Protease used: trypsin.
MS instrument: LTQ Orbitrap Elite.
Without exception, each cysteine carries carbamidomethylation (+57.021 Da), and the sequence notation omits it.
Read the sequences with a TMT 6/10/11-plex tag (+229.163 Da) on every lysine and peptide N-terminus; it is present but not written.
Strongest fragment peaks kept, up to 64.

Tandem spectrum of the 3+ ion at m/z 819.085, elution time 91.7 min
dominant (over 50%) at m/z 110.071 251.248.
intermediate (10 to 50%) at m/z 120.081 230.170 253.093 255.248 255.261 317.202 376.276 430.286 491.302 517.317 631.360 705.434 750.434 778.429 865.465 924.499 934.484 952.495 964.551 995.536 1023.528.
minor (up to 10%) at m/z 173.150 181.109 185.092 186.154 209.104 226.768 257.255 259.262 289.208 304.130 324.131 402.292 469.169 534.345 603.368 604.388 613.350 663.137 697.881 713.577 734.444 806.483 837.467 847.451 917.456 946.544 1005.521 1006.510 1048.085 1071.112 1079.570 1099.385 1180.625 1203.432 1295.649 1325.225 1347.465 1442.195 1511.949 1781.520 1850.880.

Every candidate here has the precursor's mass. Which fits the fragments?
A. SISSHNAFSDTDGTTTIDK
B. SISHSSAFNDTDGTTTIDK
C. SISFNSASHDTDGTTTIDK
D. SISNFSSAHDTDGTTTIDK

Answer: D

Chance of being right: 99%
Assignments: immonium H 110.071 | immonium F 120.081 | int. AH-CO 181.109 | int. AH 209.104 | whole tag 230.170 | int. HD 253.093 | a1 289.208 | b1 317.202 | int. AHD 324.131 | y1 376.276 | a2 402.292 | b2 430.286 | int. HDTD 469.169 | y2 491.302 | b3 517.317 | a4 603.368 | y3 604.388 | b4-H2O 613.350 | b4 631.360 | y4 705.434 | a5 750.434 | b5 778.429 | y5 806.483 | a6 837.467 | b6-H2O 847.451 | b6 865.465 | a7 924.499 | b7-H2O 934.484 | y7-H2O 946.544 | b7 952.495 | y7 964.551 | a8 995.536 | b8-H2O 1005.521 | b8-NH3 1006.510 | b8 1023.528 | y8 1079.570 | y9 1180.625 | y10 1295.649